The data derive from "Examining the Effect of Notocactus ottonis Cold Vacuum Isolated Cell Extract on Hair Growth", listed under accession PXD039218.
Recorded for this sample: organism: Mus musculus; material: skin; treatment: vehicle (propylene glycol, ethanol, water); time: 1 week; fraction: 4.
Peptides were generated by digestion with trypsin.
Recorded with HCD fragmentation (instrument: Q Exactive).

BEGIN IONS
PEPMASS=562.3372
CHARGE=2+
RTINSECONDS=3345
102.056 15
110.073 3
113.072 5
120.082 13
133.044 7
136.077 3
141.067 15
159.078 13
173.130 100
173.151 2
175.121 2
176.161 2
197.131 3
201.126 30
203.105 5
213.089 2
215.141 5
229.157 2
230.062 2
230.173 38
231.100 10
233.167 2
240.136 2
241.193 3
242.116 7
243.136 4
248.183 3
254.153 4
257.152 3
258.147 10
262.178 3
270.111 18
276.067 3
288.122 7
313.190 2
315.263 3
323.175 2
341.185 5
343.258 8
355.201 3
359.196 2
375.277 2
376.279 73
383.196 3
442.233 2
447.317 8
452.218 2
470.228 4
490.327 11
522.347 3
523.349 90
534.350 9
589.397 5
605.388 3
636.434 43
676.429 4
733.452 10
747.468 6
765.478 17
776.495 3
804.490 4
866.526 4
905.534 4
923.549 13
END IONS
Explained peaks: {"376.28": "y1", "523.35": "y2", "636.43": "y3", "765.48": "y4", "866.53": "y5", "923.55": "y6", "201.13": "b2", "258.15": "b3", "359.20": "b4", "747.47": "y4-H2O", "905.53": "y6-H2O", "240.14": "b3-H2O", "341.19": "b4-H2O", "470.23": "b5-H2O", "173.13": "a2", "141.07": "internal GT-H2O", "159.08": "internal GT", "203.11": "internal TE-CO", "213.09": "internal TE-H2O", "215.14": "internal EL-CO", "231.10": "internal TE", "243.14": "internal EL", "270.11": "internal GTE-H2O", "288.12": "internal GTE", "102.06": "immonium E", "120.08": "immonium F", "230.17": "intact tag"}
What it could be:
- SLGTELFK[TMT6plex] (firm, 99%)
Modifications: a TMT 6/10/11-plex tag on K8; Calculated mass: 1122.6488 Da; Bond coverage: 6 of 7; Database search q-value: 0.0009; Order not fixed by the main ion series: S1-L2